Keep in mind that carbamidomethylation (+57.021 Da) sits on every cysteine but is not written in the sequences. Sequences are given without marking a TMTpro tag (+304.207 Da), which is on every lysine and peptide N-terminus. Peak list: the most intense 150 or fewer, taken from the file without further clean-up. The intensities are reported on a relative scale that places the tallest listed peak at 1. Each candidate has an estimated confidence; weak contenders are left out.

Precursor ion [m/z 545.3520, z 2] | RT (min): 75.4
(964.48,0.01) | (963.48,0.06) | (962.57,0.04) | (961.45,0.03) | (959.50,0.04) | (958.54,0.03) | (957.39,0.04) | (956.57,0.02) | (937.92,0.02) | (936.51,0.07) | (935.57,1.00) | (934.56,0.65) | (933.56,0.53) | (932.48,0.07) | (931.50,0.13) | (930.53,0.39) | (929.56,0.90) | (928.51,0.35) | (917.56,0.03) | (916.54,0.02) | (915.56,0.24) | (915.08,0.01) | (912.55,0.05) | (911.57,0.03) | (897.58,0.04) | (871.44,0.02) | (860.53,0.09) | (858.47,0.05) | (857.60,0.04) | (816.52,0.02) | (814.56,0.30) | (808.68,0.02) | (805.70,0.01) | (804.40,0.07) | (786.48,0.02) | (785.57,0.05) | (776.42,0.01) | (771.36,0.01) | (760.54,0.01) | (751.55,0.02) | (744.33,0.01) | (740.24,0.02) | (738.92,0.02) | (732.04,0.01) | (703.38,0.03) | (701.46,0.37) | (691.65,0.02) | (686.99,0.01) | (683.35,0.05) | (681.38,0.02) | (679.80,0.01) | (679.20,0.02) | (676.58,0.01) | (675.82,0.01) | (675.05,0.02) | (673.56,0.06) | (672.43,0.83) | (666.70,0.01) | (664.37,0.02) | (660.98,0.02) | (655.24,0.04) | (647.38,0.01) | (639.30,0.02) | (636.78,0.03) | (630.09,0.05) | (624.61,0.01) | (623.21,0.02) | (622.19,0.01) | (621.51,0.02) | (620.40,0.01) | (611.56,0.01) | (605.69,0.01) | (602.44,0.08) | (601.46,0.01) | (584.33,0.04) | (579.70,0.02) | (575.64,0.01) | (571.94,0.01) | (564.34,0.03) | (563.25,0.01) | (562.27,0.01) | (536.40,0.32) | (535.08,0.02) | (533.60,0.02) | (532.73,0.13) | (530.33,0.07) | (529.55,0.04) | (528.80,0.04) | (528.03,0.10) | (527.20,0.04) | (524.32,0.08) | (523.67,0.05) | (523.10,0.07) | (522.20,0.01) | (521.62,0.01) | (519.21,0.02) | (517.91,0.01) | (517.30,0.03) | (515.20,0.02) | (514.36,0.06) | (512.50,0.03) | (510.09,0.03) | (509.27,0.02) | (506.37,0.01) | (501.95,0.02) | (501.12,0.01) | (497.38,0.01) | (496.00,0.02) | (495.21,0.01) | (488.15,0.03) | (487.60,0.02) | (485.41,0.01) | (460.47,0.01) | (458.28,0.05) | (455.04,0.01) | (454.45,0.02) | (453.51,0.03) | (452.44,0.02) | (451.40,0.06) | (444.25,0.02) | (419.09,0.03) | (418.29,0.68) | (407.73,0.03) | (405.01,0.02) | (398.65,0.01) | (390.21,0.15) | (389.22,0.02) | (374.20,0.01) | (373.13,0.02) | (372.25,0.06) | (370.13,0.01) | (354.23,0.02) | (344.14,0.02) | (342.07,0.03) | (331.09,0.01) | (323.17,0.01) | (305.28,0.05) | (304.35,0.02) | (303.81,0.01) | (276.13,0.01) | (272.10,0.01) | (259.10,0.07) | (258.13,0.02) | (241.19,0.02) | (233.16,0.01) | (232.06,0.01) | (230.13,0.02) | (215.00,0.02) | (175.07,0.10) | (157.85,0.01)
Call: LPSVLTR - 95%
Modified residues: only the fixed ones
Mass error: +1.5 ppm
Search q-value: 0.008
Neutral mass: 1088.689 Da
Order not shown by the fragments: P2-S3
Explained peaks: y1 (175.07) | y2-17 (259.10) | y3-17 (372.25) | y3-17 isotope (373.13) | y3 (389.22) | a1 (390.21) | b1 (418.29) | p-18^2 (536.40) | b3-18 (584.33) | b3 (602.44) | y6 (672.43) | b4 (701.46) | b5 (814.56) | b6-18 (897.58) | b6 (915.56) | b6 isotope (916.54)

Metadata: The sample comes from Mus musculus. Experimental condition: material: retina; mixed conditions: nine mouse strains at 4, 12 and 18 months, both sexes, plus pooled carrier channel. Digestion: trypsin. How were the spectra acquired? On Orbitrap Eclipse, using CID. Expect fragment mass errors of up to 0.5 m/z.